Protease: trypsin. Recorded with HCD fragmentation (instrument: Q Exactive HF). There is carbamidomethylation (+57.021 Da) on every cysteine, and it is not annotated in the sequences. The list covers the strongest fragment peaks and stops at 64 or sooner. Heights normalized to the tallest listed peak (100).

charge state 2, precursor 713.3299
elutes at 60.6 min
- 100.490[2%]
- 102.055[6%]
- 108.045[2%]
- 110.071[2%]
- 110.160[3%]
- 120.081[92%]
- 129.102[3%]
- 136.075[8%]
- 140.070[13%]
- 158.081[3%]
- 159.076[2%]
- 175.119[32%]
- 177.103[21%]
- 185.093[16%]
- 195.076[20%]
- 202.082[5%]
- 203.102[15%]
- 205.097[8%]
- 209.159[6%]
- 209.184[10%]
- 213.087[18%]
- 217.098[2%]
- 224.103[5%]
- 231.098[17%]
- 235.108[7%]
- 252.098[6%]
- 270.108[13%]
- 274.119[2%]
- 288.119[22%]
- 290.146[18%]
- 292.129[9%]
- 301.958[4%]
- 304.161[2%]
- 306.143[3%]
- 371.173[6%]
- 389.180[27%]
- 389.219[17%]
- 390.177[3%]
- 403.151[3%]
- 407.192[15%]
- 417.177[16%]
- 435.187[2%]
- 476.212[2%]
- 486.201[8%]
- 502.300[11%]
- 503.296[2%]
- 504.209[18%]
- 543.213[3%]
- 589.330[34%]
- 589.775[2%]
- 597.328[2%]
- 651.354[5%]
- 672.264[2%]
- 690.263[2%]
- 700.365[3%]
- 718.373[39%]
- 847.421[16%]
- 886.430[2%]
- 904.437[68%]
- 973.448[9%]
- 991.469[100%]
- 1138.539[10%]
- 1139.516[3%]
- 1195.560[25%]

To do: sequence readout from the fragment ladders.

The precursor is at m/z 713.3299, its charge is 2+, and its neutral mass is 1424.645 Da.

y series, reading in from the C-terminus, initial value water plus a proton (19.018):
y1 175.119: +156.101 = R
y2 290.146: +115.027 = D
y4 502.300: +212.154 = a gap that could be L/I + V
y5 589.330: +87.030 = S
y6 718.373: +129.043 = E
y7 847.421: +129.048 = E
y8 904.437: +57.016 = G
y9 991.469: +87.032 = S
y10 1138.539: +147.070 = F
y11 1195.560: +57.021 = G
The last y ion falls 230.09 short of MH+, which corresponds to a gap that could be E + T, or M + V

From a start of one proton (1.007), the b ions read from the N-terminal end:
b2 231.098: +230.091 = a gap that could be E + T, or M + V
b3 288.119: +57.021 = G
b4 435.187: +147.068 = F

So far the sequence reads [gap 230.091]GFSGEES[gap 212.154]DR, with masses in place of the unread parts.

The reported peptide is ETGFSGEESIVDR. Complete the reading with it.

230.091: ET, 230.090 by calculation
212.154: IV, 212.152 by calculation
Calculated mass 1424.642 Da; observed 1424.645 Da.

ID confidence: 99%
Peak identities: a1 at 102.055 | immonium F at 120.081 | internal TG at 159.076 | y1 at 175.119 | internal GF-CO at 177.103 | a2 at 203.102 | internal GF at 205.097 | b2-H2O at 213.087 | internal FS-H2O at 217.098 | b2 at 231.098 | internal FS at 235.108 | b3-H2O at 270.108 | internal GFS-H2O at 274.119 | b3 at 288.119 | y2 at 290.146 | internal GFS at 292.129 | internal TGF at 306.143 | a4 at 407.192 | b4-H2O at 417.177 | b4 at 435.187 | y4 at 502.300 | b5-H2O at 504.209 | y5 at 589.330 | y11-NH3++ at 589.775 | y6-H2O at 700.365 | y6 at 718.373 | y7 at 847.421 | y8-H2O at 886.430 | y8 at 904.437 | y9 at 991.469 | y10 at 1138.539 | y11 at 1195.560